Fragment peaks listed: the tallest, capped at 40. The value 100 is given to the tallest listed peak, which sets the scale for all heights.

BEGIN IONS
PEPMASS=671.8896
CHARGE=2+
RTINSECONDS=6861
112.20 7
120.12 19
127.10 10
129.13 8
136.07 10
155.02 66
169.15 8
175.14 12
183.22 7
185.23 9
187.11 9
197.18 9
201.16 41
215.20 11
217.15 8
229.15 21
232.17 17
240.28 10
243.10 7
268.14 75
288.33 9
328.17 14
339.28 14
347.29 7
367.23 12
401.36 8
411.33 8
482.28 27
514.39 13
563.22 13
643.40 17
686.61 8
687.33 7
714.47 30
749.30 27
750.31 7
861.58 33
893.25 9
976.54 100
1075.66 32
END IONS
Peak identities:
175.14,y1 +R
288.33,y2 +L
401.36,y3 +L
514.39,y4 +L
643.40,y5 +E
714.47,y6 +A
861.58,y7 +F
976.54,y8 +D
1075.66,y9 +V
155.02,b2 +[Delta:H(2)C(2)]-AG
268.14,b3 +L
367.23,b4 +V
482.28,b5 +D
127.10,a2
240.28,a3
339.28,a4
120.12,F immonium
Sequences that fit:
- [Delta:H(2)C(2)]-AGLVDFAELLLR, probability 0.85
PTMs: an acetaldehyde adduct on the N-terminus | Calculated mass: 1341.7656 Da | Share of listed intensity explained: 64% | Bonds covered: 10 of 11 | Residues whose order the peaks leave open: A1-G2

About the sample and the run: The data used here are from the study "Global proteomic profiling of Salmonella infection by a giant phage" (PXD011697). The origin of the sample is Salmonella phage SPN3US. Enzyme: trypsin. Spectrometer: Orbitrap Fusion Lumos. Expect fragment mass errors of up to 0.5 m/z.